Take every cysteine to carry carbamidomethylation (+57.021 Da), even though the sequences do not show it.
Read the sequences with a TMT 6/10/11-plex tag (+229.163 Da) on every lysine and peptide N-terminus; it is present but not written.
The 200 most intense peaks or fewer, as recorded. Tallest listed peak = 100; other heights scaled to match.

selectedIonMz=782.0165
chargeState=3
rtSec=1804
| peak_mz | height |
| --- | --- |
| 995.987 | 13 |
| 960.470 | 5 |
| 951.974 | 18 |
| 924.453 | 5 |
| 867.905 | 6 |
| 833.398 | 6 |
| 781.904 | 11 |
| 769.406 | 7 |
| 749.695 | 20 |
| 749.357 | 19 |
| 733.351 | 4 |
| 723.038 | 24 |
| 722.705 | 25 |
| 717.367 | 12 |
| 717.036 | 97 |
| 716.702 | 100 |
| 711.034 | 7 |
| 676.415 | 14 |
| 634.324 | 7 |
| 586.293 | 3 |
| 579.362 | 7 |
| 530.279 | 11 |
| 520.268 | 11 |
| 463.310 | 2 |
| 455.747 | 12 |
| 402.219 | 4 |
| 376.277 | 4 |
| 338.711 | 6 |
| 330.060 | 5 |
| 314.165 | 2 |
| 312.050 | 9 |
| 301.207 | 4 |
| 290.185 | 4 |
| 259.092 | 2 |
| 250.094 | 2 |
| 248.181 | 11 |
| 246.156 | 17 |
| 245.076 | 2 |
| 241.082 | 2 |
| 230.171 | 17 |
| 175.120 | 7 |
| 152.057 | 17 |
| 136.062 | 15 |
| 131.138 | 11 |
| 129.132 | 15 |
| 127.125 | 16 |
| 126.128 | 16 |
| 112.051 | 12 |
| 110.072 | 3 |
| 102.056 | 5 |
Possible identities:
#1 ALS[+79.9663]AES[+79.9663]EVEEPARGPGEAR (high, 99%)
Modifications: phosphorylation on S3 and phosphorylation on S6
Elemental formula: C88[13C]4H153N26[15N]O40P2
Theoretical neutral mass: 2343.0348 Da
Precursor error: -3.0 ppm
Intensity explained: 29%
Bond coverage: 7 of 18
Organism: Homo sapiens
Ion assignments: 175.120: y1 | 246.156: y2 | 586.293: y6 | 455.747: y9(2+) | 520.268: y10(2+) | 634.324: y12(2+) | 301.207: b1 | 733.351: y14-H3PO4(2+) | 833.398: y16-H3PO4(2+) | 749.357: prec-H3PO4(3+) | 102.056: E immonium | 230.171: intact tag | 126.128: reporter ion | 127.125: reporter ion | 129.132: reporter ion | 131.138: reporter ion | 749.695: prec-H3PO4(3+) 13C

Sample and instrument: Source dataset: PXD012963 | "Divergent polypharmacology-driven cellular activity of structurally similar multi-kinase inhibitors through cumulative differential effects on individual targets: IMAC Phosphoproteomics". The origin of the sample is Homo sapiens. H1155 cells treated 3 h with 1 µM drug or DMSO; TMT 6-plex labelling, basic pH reversed-phase fractionation into 12 fractions, IMAC phosphopeptide enrichment; nano C18 LC, 120 min gradient, Q Exactive Plus data-dependent MS/MS. Sample details: strain: NCI-H1155; material: cells; health: lung cancer cell line; dose: 1 µM; time: 3 h; extract: IMAC phosphopeptide enrichment; tmt channels: DMSO vehicle, foretinib, cabozantinib (duplicates each). Enzyme used for proteolysis: trypsin.